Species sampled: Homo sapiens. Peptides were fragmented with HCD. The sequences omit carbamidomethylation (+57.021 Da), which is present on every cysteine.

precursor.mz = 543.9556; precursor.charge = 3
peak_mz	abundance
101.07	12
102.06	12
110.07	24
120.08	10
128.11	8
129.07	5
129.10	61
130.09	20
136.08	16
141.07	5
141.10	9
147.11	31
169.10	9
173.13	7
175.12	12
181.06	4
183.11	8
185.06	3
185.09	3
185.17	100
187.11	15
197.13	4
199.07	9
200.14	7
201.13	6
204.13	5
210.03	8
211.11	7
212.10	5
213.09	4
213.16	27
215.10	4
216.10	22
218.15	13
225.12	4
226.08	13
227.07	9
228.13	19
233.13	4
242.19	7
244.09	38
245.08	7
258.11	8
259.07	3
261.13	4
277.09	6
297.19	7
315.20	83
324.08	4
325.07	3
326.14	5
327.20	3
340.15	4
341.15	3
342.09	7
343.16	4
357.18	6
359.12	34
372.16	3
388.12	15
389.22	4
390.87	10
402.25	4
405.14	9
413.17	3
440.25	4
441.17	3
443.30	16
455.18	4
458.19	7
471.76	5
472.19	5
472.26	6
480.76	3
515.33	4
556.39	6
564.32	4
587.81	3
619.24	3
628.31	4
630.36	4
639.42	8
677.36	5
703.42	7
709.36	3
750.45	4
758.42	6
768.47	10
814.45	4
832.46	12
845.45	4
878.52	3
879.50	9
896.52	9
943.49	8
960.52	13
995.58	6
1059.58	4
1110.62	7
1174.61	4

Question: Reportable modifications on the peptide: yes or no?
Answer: Yes. Modification list: oxidation on M9.

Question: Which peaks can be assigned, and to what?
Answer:
m/z 147.11: y1 +K
m/z 218.15: y2 +A
m/z 315.20: y3 +P
m/z 443.30: y4 +K
m/z 556.39: y5 +L
m/z 703.42: y6 +M[Oxidation]
m/z 832.46: y7 +E
m/z 960.52: y8 +Q
m/z 480.76: y8^2+
m/z 1059.58: y9 +V
m/z 1174.61: y10 +D
m/z 587.81: y10^2+
m/z 709.36: y12^2+ +NE
m/z 213.16: b2 +VL
m/z 327.20: b3 +N
m/z 129.10: y1-H2O
m/z 130.09: y1-NH3
m/z 200.14: y2-H2O
m/z 201.13: y2-NH3
m/z 297.19: y3-H2O
m/z 639.42: y6-CH4SO
m/z 768.47: y7-CH4SO
m/z 814.45: y7-H2O
m/z 896.52: y8-CH4SO
m/z 943.49: y8-NH3
m/z 471.76: y8-H2O^2+
m/z 995.58: y9-CH4SO
m/z 1110.62: y10-CH4SO
m/z 677.36: y12-CH4SO^2+
m/z 185.17: a2
m/z 343.16: internal DVQ
m/z 357.18: internal LNE
m/z 359.12: internal NED
m/z 389.22: internal M[Oxidation]LK
m/z 405.14: internal QEM[Oxidation]
m/z 458.19: internal NEDV
m/z 101.07: immonium Q
m/z 102.06: immonium E

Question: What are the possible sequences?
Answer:
1) VLNEDVQEM[Oxidation]LKPAK [99%]